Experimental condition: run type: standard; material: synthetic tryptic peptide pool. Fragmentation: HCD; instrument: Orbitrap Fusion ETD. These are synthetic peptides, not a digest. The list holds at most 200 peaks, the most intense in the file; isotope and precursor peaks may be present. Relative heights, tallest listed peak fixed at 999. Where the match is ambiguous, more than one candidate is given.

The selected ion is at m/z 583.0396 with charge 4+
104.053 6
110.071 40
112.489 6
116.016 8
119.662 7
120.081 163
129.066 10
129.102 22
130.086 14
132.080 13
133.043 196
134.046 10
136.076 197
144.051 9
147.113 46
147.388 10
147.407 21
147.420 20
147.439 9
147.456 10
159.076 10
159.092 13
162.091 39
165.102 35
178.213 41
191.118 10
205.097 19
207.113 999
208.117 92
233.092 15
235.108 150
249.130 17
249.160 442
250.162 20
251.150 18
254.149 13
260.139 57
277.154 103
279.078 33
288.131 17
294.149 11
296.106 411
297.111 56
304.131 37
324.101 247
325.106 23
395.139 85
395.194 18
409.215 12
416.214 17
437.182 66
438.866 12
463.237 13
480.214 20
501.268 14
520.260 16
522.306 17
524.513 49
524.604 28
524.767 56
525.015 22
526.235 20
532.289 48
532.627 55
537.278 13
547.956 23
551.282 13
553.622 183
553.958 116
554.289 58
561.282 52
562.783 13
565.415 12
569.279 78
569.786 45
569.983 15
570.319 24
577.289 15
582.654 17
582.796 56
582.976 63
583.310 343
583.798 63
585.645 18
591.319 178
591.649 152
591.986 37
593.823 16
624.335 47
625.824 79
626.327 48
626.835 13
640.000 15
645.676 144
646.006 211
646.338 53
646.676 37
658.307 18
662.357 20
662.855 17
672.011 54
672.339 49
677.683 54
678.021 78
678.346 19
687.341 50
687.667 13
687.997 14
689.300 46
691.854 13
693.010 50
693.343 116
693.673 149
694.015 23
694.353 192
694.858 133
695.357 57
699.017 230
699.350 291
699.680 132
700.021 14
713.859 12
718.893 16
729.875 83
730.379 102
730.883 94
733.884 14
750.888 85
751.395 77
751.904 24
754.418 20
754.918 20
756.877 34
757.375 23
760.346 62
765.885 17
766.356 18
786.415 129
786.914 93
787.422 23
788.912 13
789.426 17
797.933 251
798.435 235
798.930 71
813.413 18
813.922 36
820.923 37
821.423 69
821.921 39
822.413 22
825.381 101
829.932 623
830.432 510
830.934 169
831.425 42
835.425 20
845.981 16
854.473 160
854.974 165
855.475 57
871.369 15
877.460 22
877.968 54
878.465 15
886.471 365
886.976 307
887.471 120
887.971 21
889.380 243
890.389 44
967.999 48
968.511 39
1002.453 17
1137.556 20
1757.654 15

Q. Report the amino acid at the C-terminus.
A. Lysine, written K.

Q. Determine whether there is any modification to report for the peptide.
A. Yes; carbamidomethylation on C3 and oxidation on M16.

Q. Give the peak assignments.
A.
m/z 207.113: a(2)
m/z 829.932: y(14)(2+)
m/z 830.432: y(14)(2+) M+1
m/z 249.160: internal YI-CO
m/z 296.106: internal C(cam)Y-CO
m/z 886.471: y(15)(2+)
m/z 886.976: y(15)(2+) M+1
m/z 699.350: y(17)(3+) M+1
m/z 797.933: y(14)-CH4SO(2+)
m/z 324.101: internal C(cam)Y
m/z 798.435: y(14)-CH4SO(2+) M+1
m/z 699.017: y(17)(3+)
m/z 646.006: y(16)(3+) M+1
m/z 136.076: immonium Y
m/z 133.043: immonium C(cam)
m/z 694.353: y(11)(2+)
m/z 553.622: y(14)(3+)
m/z 591.319: y(15)(3+)
m/z 830.934: y(14)(2+) M+2
m/z 854.974: y(15)-CH4SO(2+) M+1
m/z 120.081: immonium F
m/z 854.473: y(15)-CH4SO(2+)
m/z 591.649: y(15)(3+) M+1
m/z 235.108: b(2)
m/z 645.676: y(16)(3+)
m/z 694.858: y(11)(2+) M+1
m/z 699.680: y(17)(3+) M+2
m/z 786.415: y(13)(2+)
m/z 887.471: y(15)(2+) M+2
m/z 553.958: y(14)(3+) M+1
m/z 277.154: internal YI
m/z 786.914: y(13)(2+) M+1
m/z 208.117: a(2) M+1
m/z 395.139: b(3)
m/z 750.888: y(12)(2+)
m/z 625.824: y(10)(2+)
m/z 569.279: y(9)(2+)
m/z 751.395: y(12)(2+) M+1
m/z 798.930: y(14)-CH4SO(2+) M+2
m/z 821.423: y(14)-NH3(2+)
m/z 437.182: internal C(cam)YI
m/z 554.289: y(14)(3+) M+2
m/z 855.475: y(15)-CH4SO(2+) M+2
m/z 695.357: y(11)(2+) M+2
m/z 297.111: internal C(cam)Y-CO M+1
m/z 524.767: y(17)(4+) M+1
m/z 877.968: y(15)-NH3(2+)
m/z 646.338: y(16)(3+) M+2
m/z 561.282: y(18)(4+)
m/z 524.513: y(17)(4+)
m/z 967.999: y(16)(2+)
m/z 626.327: y(10)(2+) M+1
m/z 147.113: y(1)
m/z 569.786: y(9)(2+) M+1
m/z 831.425: y(14)(2+) M+3
m/z 110.071: immonium H
m/z 968.511: y(16)(2+) M+1
m/z 821.921: y(14)-NH3(2+) M+1
m/z 646.676: y(16)(3+) M+3
m/z 820.923: y(14)-H2O(2+)
m/z 591.986: y(15)(3+) M+2
m/z 524.604: y(13)(3+)
m/z 751.904: y(12)(2+) M+2
m/z 325.106: internal C(cam)Y M+1
m/z 787.422: y(13)(2+) M+2
m/z 525.015: y(17)(4+) M+2
m/z 822.413: y(14)-NH3(2+) M+2
m/z 877.460: y(15)-H2O(2+)
m/z 129.102: y(1)-H2O
m/z 887.971: y(15)(2+) M+3
m/z 754.418: y(13)-CH4SO(2+)
m/z 480.214: y(4)
m/z 250.162: internal YI-CO M+1
m/z 1137.556: y(9)
m/z 754.918: y(13)-CH4SO(2+) M+1
m/z 662.357: y(11)-CH4SO(2+)
m/z 251.150: internal LH
m/z 416.214: y(4)-CH4SO
m/z 662.855: y(11)-CH4SO(2+) M+1
m/z 718.893: y(12)-CH4SO(2+)
m/z 593.823: y(10)-CH4SO(2+)
m/z 878.465: y(15)-NH3(2+) M+1
m/z 700.021: y(17)(3+) M+3
m/z 130.086: y(1)-NH3
m/z 463.237: y(11)(3+)
m/z 626.835: y(10)(2+) M+2
m/z 537.278: y(9)-CH4SO(2+)
m/z 409.215: internal SALH
m/z 159.076: internal SA
m/z 134.046: immonium C(cam) M+1
m/z 104.053: immonium M

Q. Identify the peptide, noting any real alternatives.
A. SFC(cam)YISALHIHQRVHM(ox)GEK - very high, 99%